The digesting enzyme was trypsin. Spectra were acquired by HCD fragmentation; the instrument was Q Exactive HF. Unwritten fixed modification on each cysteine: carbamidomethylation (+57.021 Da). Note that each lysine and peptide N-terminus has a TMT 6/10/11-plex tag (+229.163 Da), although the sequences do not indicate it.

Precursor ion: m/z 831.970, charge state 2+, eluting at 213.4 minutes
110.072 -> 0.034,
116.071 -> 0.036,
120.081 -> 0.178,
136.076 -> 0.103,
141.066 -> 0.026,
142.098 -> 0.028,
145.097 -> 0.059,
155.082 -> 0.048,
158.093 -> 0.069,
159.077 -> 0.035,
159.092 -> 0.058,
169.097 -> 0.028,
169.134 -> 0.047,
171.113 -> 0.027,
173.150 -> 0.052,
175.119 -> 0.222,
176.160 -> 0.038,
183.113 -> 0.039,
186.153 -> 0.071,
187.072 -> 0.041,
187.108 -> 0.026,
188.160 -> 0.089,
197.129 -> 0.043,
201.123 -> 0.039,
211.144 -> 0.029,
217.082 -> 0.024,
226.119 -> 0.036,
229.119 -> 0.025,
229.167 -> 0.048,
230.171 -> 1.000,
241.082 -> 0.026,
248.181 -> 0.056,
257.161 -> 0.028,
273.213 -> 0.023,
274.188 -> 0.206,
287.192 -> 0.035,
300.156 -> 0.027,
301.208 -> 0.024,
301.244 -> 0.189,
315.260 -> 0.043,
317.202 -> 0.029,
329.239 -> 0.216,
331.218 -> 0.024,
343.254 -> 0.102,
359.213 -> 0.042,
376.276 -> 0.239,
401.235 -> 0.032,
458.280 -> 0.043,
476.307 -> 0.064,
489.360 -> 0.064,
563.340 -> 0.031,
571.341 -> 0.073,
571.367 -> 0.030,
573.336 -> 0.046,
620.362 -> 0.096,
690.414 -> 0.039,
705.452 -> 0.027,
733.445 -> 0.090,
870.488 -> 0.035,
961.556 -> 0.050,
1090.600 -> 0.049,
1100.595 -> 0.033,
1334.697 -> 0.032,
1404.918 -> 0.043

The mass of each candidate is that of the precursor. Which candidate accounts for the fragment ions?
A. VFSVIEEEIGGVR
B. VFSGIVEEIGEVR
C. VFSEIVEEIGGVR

Option B, VFSGIVEEIGEVR. The b and y ion matches total 7 for A, 12 for B and 7 for C.

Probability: 0.99
Interpreted peaks: 120.081 -> immonium F | 158.093 -> y1-NH3 | 175.119 -> y1 | 230.171 -> intact tag | 257.161 -> y2-NH3 | 274.188 -> y2 | 300.156 -> int. EIG | 301.244 -> a1 | 329.239 -> b1 | 476.307 -> b2 | 563.340 -> b3 | 573.336 -> y5 | 620.362 -> b4 | 705.452 -> a5 | 733.445 -> b5 | 961.556 -> b7 | 1090.600 -> b8 | 1100.595 -> y10 | 1334.697 -> y12